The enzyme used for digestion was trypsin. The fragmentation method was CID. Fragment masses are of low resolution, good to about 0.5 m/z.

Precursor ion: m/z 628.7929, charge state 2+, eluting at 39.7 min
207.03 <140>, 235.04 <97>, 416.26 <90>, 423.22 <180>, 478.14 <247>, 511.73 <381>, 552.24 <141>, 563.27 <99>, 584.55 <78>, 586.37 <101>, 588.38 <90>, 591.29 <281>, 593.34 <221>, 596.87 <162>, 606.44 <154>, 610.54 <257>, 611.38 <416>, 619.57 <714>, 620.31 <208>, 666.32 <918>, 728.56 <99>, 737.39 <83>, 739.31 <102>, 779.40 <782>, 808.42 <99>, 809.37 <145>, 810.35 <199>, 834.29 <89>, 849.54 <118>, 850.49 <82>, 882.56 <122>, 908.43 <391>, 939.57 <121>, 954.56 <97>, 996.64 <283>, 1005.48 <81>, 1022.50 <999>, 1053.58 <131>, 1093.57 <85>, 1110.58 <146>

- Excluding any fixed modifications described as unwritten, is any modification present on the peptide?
  No, none.

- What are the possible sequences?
  1) AYNEINEFEK: 99%

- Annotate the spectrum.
  y(3) at 423.22, y(4) at 552.24, y(5) at 666.32, y(6) at 779.40, y(7) at 908.43, y(8) at 1022.50, y(8) 2+ at 511.73, y(9) 2+ at 593.34, b(2) at 235.04, b(4) at 478.14, b(5) at 591.29, b(7) at 834.29, b(9) at 1110.58, y(8)-NH3 at 1005.48, y(9)-H2O 2+ at 584.55, a(2) at 207.03, a(5) at 563.27, precursor-H2O 2+ at 619.57

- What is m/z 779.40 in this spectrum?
  Assignment for m/z 779.40: y(6), i.e. the last 6 residues (INEFEK), charge 1+.

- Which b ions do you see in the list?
  b2, b4, b5, b7 and b9.

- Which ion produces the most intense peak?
  That peak, m/z 1022.50, is y(8): the last 8 residues (NEINEFEK), charge 1+.